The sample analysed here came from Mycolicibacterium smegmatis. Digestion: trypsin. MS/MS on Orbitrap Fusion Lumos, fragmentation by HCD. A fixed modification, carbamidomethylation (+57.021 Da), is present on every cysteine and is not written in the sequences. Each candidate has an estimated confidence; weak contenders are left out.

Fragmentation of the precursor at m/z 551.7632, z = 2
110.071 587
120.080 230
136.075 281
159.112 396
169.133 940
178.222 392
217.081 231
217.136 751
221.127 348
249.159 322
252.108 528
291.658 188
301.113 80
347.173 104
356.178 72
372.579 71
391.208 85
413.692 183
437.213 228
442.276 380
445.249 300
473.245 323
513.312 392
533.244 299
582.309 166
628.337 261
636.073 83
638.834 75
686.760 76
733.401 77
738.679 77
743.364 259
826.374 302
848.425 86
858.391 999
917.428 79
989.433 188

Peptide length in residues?
10 residues.

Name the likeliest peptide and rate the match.
LMDDDAPLGR - 99%

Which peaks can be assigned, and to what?
y4+ 442.276 | y5+ 513.312 | y6+ 628.337 | y7+ 743.364 | y8+ 858.391 | y9+ 989.433 | a2+ 217.136

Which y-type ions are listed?
y4, y5, y6, y7, y8 and y9.

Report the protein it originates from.
Uncharacterized protein (MSMEG_5873, A0R4L2), residues 71 to 80.

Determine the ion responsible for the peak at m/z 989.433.
Assignment for m/z 989.433: y9+, i.e. the last 9 residues (MDDDAPLGR), charge 1+.